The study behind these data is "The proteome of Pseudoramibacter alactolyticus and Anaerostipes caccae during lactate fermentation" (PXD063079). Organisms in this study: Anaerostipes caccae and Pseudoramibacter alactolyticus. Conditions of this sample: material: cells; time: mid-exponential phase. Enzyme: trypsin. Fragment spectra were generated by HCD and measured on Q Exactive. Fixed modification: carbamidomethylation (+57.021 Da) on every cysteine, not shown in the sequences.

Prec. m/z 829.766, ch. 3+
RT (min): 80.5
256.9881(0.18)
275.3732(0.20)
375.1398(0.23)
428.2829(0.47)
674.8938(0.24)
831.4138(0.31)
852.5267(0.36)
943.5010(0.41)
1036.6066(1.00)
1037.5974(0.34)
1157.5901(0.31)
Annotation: 428.2829 (y4), 852.5267 (y8), 943.5010 (b9), 1036.6066 (y10), 1157.5901 (b11)
First choice: GVQM(ox)LVDAIVDYMPSPVDIPAIK
Reliability: about even, 60%